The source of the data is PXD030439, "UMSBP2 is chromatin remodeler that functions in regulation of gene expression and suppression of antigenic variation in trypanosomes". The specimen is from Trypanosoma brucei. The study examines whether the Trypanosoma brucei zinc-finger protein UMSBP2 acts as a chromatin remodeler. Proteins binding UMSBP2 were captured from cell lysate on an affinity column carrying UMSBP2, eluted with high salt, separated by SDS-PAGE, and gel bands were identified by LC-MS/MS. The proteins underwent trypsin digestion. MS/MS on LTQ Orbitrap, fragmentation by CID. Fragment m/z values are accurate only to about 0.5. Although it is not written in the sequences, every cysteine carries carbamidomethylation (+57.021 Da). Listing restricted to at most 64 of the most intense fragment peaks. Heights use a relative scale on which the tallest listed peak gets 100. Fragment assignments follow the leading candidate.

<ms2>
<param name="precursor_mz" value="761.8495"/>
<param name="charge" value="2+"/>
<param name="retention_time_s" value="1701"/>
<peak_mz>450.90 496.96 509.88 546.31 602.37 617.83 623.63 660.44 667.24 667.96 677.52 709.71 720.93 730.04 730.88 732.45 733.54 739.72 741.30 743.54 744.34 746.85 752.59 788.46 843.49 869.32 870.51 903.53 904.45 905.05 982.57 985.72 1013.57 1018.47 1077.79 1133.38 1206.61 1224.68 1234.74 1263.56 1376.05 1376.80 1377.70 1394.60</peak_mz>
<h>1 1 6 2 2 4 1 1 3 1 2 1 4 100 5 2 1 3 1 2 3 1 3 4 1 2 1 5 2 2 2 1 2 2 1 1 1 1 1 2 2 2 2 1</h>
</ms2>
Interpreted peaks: 788.46 [y6], 903.53 [y7], 1018.47 [y8], 509.88 [y8^2+], 617.83 [y10^2+], 667.24 [y11^2+], 1263.56 [b10], 1376.80 [b11], 904.45 [y7 13C], 1377.70 [b11 13C]
Shortlist:
1) (ac)-M(ox)VTDDDWREGLK (almost certain, 99%)
Formula: C64H99N17O24S; Theoretical neutral mass: 1521.6770 Da; Mass error: +4.9 ppm; Matched intensity: 17%; Cleavages seen: 7 of 11; From protein: Probable eukaryotic initiation factor 4A (Tb10.70.3290, Q38BK1); Organism: Trypanosoma brucei; Precursor neutral mass: 1521.684 Da